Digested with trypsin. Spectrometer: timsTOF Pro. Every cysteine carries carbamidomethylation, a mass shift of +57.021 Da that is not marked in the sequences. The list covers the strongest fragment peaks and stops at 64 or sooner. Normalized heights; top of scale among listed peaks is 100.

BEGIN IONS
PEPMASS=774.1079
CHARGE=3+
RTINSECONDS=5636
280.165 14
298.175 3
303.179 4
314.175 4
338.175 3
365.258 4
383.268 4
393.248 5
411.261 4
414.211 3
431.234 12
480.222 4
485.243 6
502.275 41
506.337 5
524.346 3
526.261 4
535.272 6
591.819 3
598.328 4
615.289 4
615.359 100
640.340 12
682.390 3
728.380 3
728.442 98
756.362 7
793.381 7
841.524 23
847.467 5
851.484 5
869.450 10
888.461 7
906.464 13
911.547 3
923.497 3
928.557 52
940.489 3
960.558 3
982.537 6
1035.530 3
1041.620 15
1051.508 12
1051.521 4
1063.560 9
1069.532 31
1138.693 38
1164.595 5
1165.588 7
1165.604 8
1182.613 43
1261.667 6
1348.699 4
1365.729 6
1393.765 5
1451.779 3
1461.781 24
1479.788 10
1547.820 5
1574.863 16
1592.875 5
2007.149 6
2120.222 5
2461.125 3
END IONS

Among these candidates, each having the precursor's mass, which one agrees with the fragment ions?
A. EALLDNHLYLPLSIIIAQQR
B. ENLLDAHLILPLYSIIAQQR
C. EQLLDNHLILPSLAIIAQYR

Choice A (EALLDNHLYLPLSIIIAQQR).

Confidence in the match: confident
Marked peaks: 280.165 internal-PLS-H2O, 298.175 internal-PLS, 303.179 y2, 314.175 b3, 411.261 internal-LPLS, 414.211 y3-NH3, 431.234 y3, 480.222 internal-LDNH, 485.243 y4-NH3, 502.275 y4, 524.346 internal-PLSII, 526.261 b9-H2O²⁺, 535.272 b9²⁺, 591.819 b10²⁺, 598.328 y5-NH3, 615.359 y5, 640.340 b11²⁺, 728.442 y6, 793.381 b7, 841.524 y7, 888.461 b8-H2O, 906.464 b8, 911.547 y8-NH3, 928.557 y8, 1051.521 b9-H2O, 1069.532 b9, 1138.693 y10, 1164.595 b10-H2O, 1165.588 b10-NH3, 1182.613 b10, 1261.667 b11-H2O, 1461.781 b13-H2O, 1479.788 b13, 1574.863 b14-H2O, 1592.875 b14, 2007.149 y17, 2120.222 y18